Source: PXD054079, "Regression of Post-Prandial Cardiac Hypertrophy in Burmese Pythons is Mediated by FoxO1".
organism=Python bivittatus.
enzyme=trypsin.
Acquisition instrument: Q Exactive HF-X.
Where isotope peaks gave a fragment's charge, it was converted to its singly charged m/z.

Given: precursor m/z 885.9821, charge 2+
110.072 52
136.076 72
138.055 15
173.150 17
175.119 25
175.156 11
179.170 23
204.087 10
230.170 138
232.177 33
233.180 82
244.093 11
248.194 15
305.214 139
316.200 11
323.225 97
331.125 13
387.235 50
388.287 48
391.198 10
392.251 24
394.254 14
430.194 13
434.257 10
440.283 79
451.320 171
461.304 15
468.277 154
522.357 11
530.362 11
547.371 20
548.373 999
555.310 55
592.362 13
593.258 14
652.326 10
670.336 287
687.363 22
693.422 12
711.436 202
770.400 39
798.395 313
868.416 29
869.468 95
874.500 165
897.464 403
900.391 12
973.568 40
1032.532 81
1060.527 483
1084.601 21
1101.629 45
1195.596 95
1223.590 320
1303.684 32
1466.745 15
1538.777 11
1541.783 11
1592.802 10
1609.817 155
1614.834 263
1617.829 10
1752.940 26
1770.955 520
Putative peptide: [TMTpro]-YSDQVYYPK[TMTpro] (prob. 99%)
PTMs: a TMTpro tag on the N-terminus and a TMTpro tag on K9; Formula: C71[13C]14H125N13[15N]4O23; Error: +0.6 ppm; Explained intensity: 79%; Bonds covered: 8 of 8; From protein: Major prion protein homolog (PRNP, A0A9F2R8H4); Residues: 149-157; Organism: Python bivittatus; Measured neutral mass: 1769.950 Da; Residues the ladder does not order: none
Assignments:
* 548.373 = y2
* 1770.955 = precursor
* 1060.527 = b6
* 897.464 = b5
* 1223.590 = b7
* 798.395 = b4
* 670.336 = b3
* 711.436 = y3
* 451.320 = y1
* 874.500 = y4
* 468.277 = b1
* 305.214 = cleaved tag
* 869.468 = a5
* 1195.596 = a7
* 1032.532 = a6
* 440.283 = a1
* 136.076 = immonium Y
* 555.310 = b2
* 1101.629 = y6
* 973.568 = y5
* 770.400 = a4
* 1303.684 = y8
* 1084.601 = y6-NH3
* 331.125 = int SDQ
* 430.194 = int SDQV
* 693.422 = y3-H2O
* 530.362 = y2-H2O
* 244.093 = int DQ
* 391.198 = int QVY
* 652.326 = b3-H2O